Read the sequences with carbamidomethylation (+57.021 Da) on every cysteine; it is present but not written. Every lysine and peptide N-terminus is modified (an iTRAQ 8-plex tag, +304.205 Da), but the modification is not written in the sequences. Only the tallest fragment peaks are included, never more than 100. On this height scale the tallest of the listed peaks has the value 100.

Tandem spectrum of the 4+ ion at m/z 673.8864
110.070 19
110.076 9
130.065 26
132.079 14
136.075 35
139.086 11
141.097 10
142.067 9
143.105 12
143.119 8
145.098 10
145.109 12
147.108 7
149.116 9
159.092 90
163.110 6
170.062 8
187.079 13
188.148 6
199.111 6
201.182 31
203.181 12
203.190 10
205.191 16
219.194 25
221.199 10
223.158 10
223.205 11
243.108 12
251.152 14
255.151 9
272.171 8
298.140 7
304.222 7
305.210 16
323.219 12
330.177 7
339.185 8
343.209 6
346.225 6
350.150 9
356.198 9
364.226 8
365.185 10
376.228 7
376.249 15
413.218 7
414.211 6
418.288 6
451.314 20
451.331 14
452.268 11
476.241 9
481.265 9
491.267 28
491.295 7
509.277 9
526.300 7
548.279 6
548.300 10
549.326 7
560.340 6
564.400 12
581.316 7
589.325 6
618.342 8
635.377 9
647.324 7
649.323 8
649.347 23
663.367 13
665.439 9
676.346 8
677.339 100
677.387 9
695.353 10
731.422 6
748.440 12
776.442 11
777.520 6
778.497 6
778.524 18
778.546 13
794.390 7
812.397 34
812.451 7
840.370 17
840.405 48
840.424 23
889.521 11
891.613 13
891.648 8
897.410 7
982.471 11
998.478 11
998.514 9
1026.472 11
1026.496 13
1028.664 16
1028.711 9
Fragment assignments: 451.31: y(1); 564.40: y(2); 665.44: y(3); 778.52: y(4); 891.61: y(5); 1028.66: y(6); 376.25: b(1); 491.27: b(2); 548.30: b(3); 677.34: b(4); 840.41: b(5); 1026.47: b(6); 998.48: a(6); 110.07: imm H; 136.08: imm Y; 159.09: imm W; 305.21: tag ion
Peptide call: ADGEYWLGLQNLHLLTLK [99%]
Formula: C111[13C]14H198N30[15N]2O33
Calculated monoisotopic mass: 2691.5209 Da
Mass error: -1.7 ppm
Bonds covered: 12 of 17
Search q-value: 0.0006
Source protein: Fibrinogen C-terminal domain-containing protein (MFAP4, A0ABI8A1L0)
Protein's organism: Felis catus
Precursor neutral mass: 2691.516 Da

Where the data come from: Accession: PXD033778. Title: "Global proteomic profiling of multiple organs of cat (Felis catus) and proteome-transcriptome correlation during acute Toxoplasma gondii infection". The sample was obtained from Felis catus. Sample details: time: 7 days post-infection. Enzyme used for proteolysis: trypsin. Which instrument? TripleTOF 5600.